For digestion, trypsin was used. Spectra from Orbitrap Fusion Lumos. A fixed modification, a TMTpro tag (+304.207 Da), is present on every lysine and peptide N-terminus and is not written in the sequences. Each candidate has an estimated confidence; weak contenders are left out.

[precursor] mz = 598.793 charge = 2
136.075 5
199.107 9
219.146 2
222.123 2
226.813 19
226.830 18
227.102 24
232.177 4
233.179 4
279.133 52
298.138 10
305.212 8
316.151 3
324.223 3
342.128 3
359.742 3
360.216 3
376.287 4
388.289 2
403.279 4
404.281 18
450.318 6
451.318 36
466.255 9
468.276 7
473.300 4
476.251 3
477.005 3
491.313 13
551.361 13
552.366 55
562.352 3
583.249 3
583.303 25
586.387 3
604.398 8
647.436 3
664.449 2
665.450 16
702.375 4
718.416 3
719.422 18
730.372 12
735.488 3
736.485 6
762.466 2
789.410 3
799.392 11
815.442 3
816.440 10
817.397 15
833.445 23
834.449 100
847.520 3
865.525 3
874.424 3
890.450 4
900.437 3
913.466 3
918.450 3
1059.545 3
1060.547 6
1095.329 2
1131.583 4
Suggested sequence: YDFSTPY (95%)
Modified residues: only the fixed ones
Formula: C51[13C]7H78N8[15N]2O17
Calculated mass: 1195.5722 Da
Bond coverage: 5 of 6
Observed mass: 1195.571 Da
Specificity: one end was not made by the enzyme
Stretches of unproven order: P6-Y7
Fragment annotation:
136.075 5 immonium Y
199.107 9 ?
219.146 2 ?
222.123 2 ?
226.813 19 ?
226.830 18 ?
227.102 24 ?
232.177 4 ?
233.179 4 ?
279.133 52 y2
298.138 10 ?
305.212 8 cleaved tag
316.151 3 ?
324.223 3 ?
342.128 3 ?
359.742 3 ?
360.216 3 ?
376.287 4 ?
388.289 2 ?
403.279 4 ?
404.281 18 ?
450.318 6 ?
451.318 36 ?
466.255 9 ?
468.276 7 b1
473.300 4 ?
476.251 3 ?
477.005 3 ?
491.313 13 ?
551.361 13 ?
552.366 55 ?
562.352 3 ?
583.249 3 ?
583.303 25 b2
586.387 3 ?
604.398 8 ?
647.436 3 ?
664.449 2 ?
665.450 16 ?
702.375 4 a3
718.416 3 ?
719.422 18 ?
730.372 12 b3
735.488 3 ?
736.485 6 ?
762.466 2 ?
789.410 3 a4
799.392 11 b4-H2O
815.442 3 ?
816.440 10 ?
817.397 15 b4
833.445 23 ?
834.449 100 ?
847.520 3 ?
865.525 3 ?
874.424 3 ?
890.450 4 a5
900.437 3 b5-H2O
913.466 3 ?
918.450 3 b5
1059.545 3 ?
1060.547 6 ?
1095.329 2 ?
1131.583 4 ?